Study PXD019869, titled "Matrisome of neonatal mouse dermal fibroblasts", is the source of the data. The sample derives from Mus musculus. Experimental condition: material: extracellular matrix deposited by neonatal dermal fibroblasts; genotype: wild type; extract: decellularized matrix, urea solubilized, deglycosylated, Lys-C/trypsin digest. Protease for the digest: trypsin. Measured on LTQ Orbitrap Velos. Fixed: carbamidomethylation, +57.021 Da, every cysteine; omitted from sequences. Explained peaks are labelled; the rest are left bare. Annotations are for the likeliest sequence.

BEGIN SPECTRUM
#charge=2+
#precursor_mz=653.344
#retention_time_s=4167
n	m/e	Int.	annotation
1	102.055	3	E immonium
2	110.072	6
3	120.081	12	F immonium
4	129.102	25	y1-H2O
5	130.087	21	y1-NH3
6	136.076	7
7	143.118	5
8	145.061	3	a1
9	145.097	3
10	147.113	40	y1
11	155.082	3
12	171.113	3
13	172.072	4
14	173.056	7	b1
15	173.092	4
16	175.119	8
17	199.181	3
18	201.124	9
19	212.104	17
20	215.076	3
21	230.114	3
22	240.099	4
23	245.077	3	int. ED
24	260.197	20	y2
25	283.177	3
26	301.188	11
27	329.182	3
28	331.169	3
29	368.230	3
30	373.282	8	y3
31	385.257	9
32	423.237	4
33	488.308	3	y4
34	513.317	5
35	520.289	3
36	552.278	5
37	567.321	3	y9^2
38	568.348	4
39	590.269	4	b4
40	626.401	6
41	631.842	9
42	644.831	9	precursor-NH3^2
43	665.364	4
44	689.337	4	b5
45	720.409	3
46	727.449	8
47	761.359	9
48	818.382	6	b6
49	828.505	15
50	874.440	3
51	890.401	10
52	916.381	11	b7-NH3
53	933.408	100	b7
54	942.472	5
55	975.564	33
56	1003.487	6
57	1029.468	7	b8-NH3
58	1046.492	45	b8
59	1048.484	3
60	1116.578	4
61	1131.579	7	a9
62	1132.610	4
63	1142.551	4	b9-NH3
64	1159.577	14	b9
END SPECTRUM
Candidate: (carb)-EFNRVEDIIK [0.90]
Mods: carbamylation on the N-terminus
Elemental formula: C57H92N16O19
Monoisotopic mass: 1304.6725 Da
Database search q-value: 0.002
Source protein: Collagen alpha-1(XII) chain (Col12a1, Q60847)
Measured neutral mass: 1304.673 Da